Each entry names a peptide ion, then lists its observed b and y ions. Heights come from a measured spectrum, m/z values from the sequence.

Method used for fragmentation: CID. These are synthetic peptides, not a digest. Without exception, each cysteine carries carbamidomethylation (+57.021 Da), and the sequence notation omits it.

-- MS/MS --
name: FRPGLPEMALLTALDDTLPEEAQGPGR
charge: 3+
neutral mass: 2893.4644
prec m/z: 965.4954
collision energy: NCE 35
|MZ|Relative|ion|
|---:|---:|---:|
|329.1932|1|y3|
|386.2146|7|y4|
|470.7278|5|y9^2|
|514.2732|4|y5|
|571.3351|1|b5|
|585.3104|6|y6|
|613.3417|1|b11^2|
|663.8655|2|b12^2|
|699.3841|3|b13^2|
|714.3529|5|y7|
|749.3626|1|y14^2|
|755.9261|10|b14^2|
|797.4304|1|b7|
|813.4396|8|b15^2|
|835.4050|2|y16^2|
|843.3955|2|y8|
|870.9531|4|b16^2|
|921.4769|18|b17^2|
|928.4709|2|b8|
|940.4483|100|y9|
|948.4891|1|y18^2|
|978.0190|21|b18^2|
|999.5081|2|b9|
|1026.5454|1|b19^2|
|1053.5323|9|y10|
|1091.0667|5|b20^2|
|1112.5922|3|b10|
|1114.0492|1|y21^2|
|1154.5801|5|y11|
|1155.5879|8|b21^2|
|1191.1064|6|b22^2|
|1225.6761|2|b11|
|1247.6283|3|y24^2|
|1255.1357|20|b23^2|
|1269.6069|5|y12|
|1283.6465|7|b24^2|
|1326.7239|2|b12|
|1332.1729|1|b25^2|
|1360.6836|1|b26^2|
|1384.6339|5|y13|
|1497.7180|2|y14|
|1955.0306|1|b18|

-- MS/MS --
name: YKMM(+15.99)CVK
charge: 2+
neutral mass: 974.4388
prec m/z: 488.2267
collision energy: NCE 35
|MZ|Relative|ion|
|---:|---:|---:|
|147.1128|2|y1|
|246.1812|1|y2|
|292.1656|20|b2|
|406.2119|3|y3|
|406.6950|22|y6^2|
|423.2061|7|b3|
|553.2473|13|y4|
|570.2415|1|b4|
|684.2878|100|y5|
|730.2721|1|b5|
|812.3827|3|y6|
|829.3405|9|b6|

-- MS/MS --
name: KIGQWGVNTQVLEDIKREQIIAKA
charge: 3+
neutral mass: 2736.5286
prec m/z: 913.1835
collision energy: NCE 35
|MZ|Relative|ion|
|---:|---:|---:|
|289.1870|2|y3|
|299.2078|1|b3|
|402.2711|3|y4|
|427.2664|2|b4|
|442.2429|2|b8^2|
|492.7667|1|b9^2|
|515.3552|2|y5|
|556.7960|1|b10^2|
|585.3719|9|y10^2|
|606.3302|1|b11^2|
|613.3456|4|b5|
|642.8853|4|y11^2|
|643.4138|3|y6|
|662.8723|2|b12^2|
|670.3671|3|b6|
|707.4066|2|y12^2|
|727.3936|4|b13^2|
|763.9487|4|y13^2|
|769.4355|12|b7|
|772.4564|3|y7|
|784.9070|6|b14^2|
|813.4828|4|y14^2|
|841.4490|8|b15^2|
|877.5121|20|y15^2|
|883.4785|100|b8|
|928.5574|7|y8|
|983.5471|5|b17^2|
|984.5261|10|b9|
|1034.5917|7|y18^2|
|1048.0684|8|b18^2|
|1056.6523|4|y9|
|1063.1024|36|y19^2|
|1112.0977|19|b19^2|
|1112.5847|13|b10|
|1156.1421|34|y20^2|
|1168.6396|26|b20^2|
|1169.7365|9|y10|
|1211.6531|12|b11|
|1220.1714|5|y21^2|
|1225.1818|47|b21^2|
|1248.6821|54|y22^2|
|1260.7003|44|b22^2|
|1284.7634|3|y11|
|1305.2241|20|y23^2|
|1324.7372|4|b12|
|1413.8060|1|y12|
|1453.7798|4|b13|
|1526.8900|2|y13|
|1568.8068|5|b14|

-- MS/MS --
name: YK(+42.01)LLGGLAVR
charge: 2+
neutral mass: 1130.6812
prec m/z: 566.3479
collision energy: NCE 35
|MZ|Relative|ion|
|---:|---:|---:|
|175.1190|2|y1|
|274.1874|3|y2|
|334.1761|50|b2|
|345.2245|7|y3|
|447.2602|48|b3|
|458.3085|3|y4|
|484.8162|6|y9^2|
|515.3300|10|y5|
|560.3442|3|b4|
|572.3515|35|y6|
|617.3657|5|b5|
|674.3872|2|b6|
|685.4355|48|y7|
|787.4713|5|b7|
|798.5196|100|y8|
|858.5084|3|b8|
|957.5768|4|b9|

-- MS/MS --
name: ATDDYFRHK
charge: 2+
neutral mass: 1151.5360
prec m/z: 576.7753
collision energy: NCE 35
|MZ|Relative|ion|
|---:|---:|---:|
|173.0921|9|b2|
|284.1717|11|y2|
|288.1190|4|b3|
|294.1743|1|y4^2|
|375.7059|24|y5^2|
|403.1460|43|b4|
|433.2194|100|y6^2|
|440.2728|31|y3|
|490.7329|77|y7^2|
|503.7225|42|b8^2|
|541.2567|34|y8^2|
|566.2093|14|b5|
|587.3412|51|y4|
|713.2777|7|b6|
|750.4045|96|y5|
|865.4315|25|y6|
|869.3788|57|b7|
|980.4584|31|y7|
|1006.4377|90|b8|
|1081.5061|2|y8|

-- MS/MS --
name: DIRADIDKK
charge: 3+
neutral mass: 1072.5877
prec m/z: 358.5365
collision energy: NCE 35
|MZ|Relative|ion|
|---:|---:|---:|
|138.1075|19|y2^2|
|147.1128|19|y1|
|193.1133|1|b3^2|
|195.6210|4|y3^2|
|228.6319|3|b4^2|
|229.1183|21|b2|
|252.1630|100|y4^2|
|275.2078|43|y2|
|286.1454|12|b5^2|
|309.6765|4|y5^2|
|342.6874|13|b6^2|
|345.1951|12|y6^2|
|385.2194|7|b3|
|390.2347|52|y3|
|400.2009|22|b7^2|
|423.2456|100|y7^2|
|456.2565|25|b4|
|464.2484|7|b8^2|
|479.7876|22|y8^2|
|503.3188|19|y4|
|571.2834|93|b5|
|618.3457|3|y5|
|684.3675|7|b6|
|799.3945|15|b7|

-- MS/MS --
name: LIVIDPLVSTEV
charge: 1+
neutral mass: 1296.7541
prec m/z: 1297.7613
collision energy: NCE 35
|MZ|Relative|ion|
|---:|---:|---:|
|439.3279|2|b4|
|554.3548|4|b5|
|651.4076|16|b6|
|744.4138|43|y7|
|764.4916|25|b7|
|859.4407|13|y8|
|863.5601|100|b8|
|950.5921|27|b9|
|972.5248|8|y9|
|1051.6398|24|b10|
|1071.5933|10|y10|
|1180.6824|88|b11|

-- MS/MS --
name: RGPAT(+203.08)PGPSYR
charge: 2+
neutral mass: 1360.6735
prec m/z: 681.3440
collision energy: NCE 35
|MZ|Relative|ion|
|---:|---:|---:|
|214.1299|3|b2|
|338.1823|7|y2|
|382.2197|7|b4|
|420.7141|1|b7^2|
|425.2143|1|y3|
|469.2405|2|b8^2|
|522.2671|10|y4|
|526.2563|1|y8^2|
|574.7828|1|y9^2|
|594.2882|3|b10^2|
|676.3413|32|y6|
|686.3468|2|b5|
|840.4210|8|b7|
|937.4738|1|b8|
|980.4683|9|y7|
|1024.5059|8|b9|
|1148.5582|26|y9|
|1187.5691|51|b10|
|1205.5797|100|y10|

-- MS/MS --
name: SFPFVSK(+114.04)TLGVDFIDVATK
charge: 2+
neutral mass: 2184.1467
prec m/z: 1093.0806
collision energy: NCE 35
|MZ|Relative|ion|
|---:|---:|---:|
|319.1976|4|y3|
|418.2660|11|y4|
|479.2289|3|b4|
|504.2740|1|y9^2|
|533.2930|16|y5|
|561.3031|3|b9^2|
|578.2973|9|b5|
|589.3268|3|y11^2|
|639.3481|2|b11^2|
|639.8506|1|y12^2|
|646.3770|6|y6|
|665.3293|4|b6|
|696.8615|2|b12^2|
|760.9196|3|y13^2|
|770.3958|2|b13^2|
|793.4454|22|y7|
|804.4356|8|y14^2|
|826.9377|3|b14^2|
|853.9698|9|y15^2|
|884.4512|4|b15^2|
|907.4672|12|b7|
|908.4724|57|y8|
|927.5040|2|y16^2|
|933.9855|2|b16^2|
|969.5040|2|b17^2|
|976.0304|100|y17^2|
|1007.5408|22|y9|
|1008.5149|22|b8|
|1020.0278|3|b18^2|
|1049.5646|6|y18^2|
|1064.5623|99|y10|
|1121.5990|27|b9|
|1177.6464|31|y11|
|1178.6205|26|b10|
|1277.6888|25|b11|
|1278.6940|61|y12|
|1392.7158|7|b12|
|1520.8319|11|y13|
|1539.7842|3|b13|
|1607.8639|37|y14|
|1652.8683|12|b14|
|1706.9324|6|y15|
|1767.8953|6|b15|
|1854.0007|2|y16|
|1866.9636|11|b16|
|1938.0007|4|b17|
|1951.0535|1|y17|

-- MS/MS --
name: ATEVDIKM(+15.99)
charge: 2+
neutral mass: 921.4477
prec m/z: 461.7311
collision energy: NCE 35
|MZ|Relative|ion|
|---:|---:|---:|
|166.0532|16|y1|
|173.0921|30|b2|
|294.1482|36|y2|
|302.1347|17|b3|
|375.6888|18|y6^2|
|379.2082|3|b7^2|
|401.2031|27|b4|
|407.2323|29|y3|
|426.2126|32|y7^2|
|516.2300|13|b5|
|522.2592|80|y4|
|621.3276|82|y5|
|629.3141|24|b6|
|750.3702|100|y6|
|757.4091|14|b7|
|851.4179|1|y7|

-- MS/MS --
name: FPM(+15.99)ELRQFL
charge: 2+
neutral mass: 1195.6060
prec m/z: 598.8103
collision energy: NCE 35
|MZ|Relative|ion|
|---:|---:|---:|
|245.1284|12|b2|
|279.1703|6|y2|
|282.1686|2|y4^2|
|338.7107|1|y5^2|
|392.1638|3|b3|
|395.6995|6|b6^2|
|407.2289|2|y3|
|459.7287|23|b7^2|
|476.7497|33|y7^2|
|521.2064|10|b4|
|525.2761|95|y8^2|
|533.2629|100|b8^2|
|563.3300|29|y4|
|634.2905|4|b5|
|676.4141|10|y5|
|790.3916|7|b6|
|805.4567|15|y6|
|918.4502|9|b7|
|952.4921|24|y7|
|1049.5448|2|y8|
|1065.5186|6|b8|

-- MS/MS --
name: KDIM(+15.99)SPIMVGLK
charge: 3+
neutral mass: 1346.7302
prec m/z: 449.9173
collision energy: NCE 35
|MZ|Relative|ion|
|---:|---:|---:|
|147.1128|4|y1|
|208.6470|6|y4^2|
|244.1292|3|b2|
|252.6280|9|b4^2|
|260.1969|3|y2|
|274.1673|23|y5^2|
|296.1440|11|b5^2|
|317.2183|33|y3|
|330.7093|17|y6^2|
|344.6703|20|b6^2|
|357.2133|6|b3|
|379.2357|73|y7^2|
|401.2124|19|b7^2|
|416.2867|47|y4|
|422.7517|37|y8^2|
|466.7326|10|b8^2|
|496.2694|7|y9^2|
|504.2487|20|b4|
|516.2668|10|b9^2|
|544.7776|24|b10^2|
|547.3272|100|y5|
|552.8114|9|y10^2|
|591.2807|23|b5|
|601.3196|17|b11^2|
|610.3249|10|y11^2|
|660.4113|17|y6|
|688.3334|6|b6|
|757.4641|17|y7|
|801.4175|10|b7|
|844.4961|4|y8|
|932.4580|3|b8|

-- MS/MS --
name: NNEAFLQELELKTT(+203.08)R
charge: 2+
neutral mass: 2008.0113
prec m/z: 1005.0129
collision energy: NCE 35
|MZ|Relative|ion|
|---:|---:|---:|
|358.1357|20|b3|
|429.1729|35|b4|
|479.2460|13|y2|
|532.3033|3|y7^2|
|576.2413|34|b5|
|580.2937|91|y3|
|596.8246|4|y8^2|
|660.8539|1|y9^2|
|689.3253|73|b6|
|708.3887|78|y4|
|717.3959|4|y10^2|
|765.8936|4|b13^2|
|790.9302|18|y11^2|
|817.3839|22|b7|
|821.4727|100|y5|
|826.4487|22|y12^2|
|890.9700|19|y13^2|
|917.9571|2|b14^2|
|946.4265|44|b8|
|947.9915|9|y14^2|
|950.5153|71|y6|
|1059.5105|30|b9|
|1063.5994|76|y7|
|1188.5531|63|b10|
|1192.6420|86|y8|
|1301.6372|65|b11|
|1320.7006|97|y9|
|1429.7322|26|b12|
|1433.7845|65|y10|
|1530.7799|18|b13|
|1580.8530|35|y11|
|1651.8901|14|y12|
|1780.9327|3|y13|
|1834.9069|7|b14|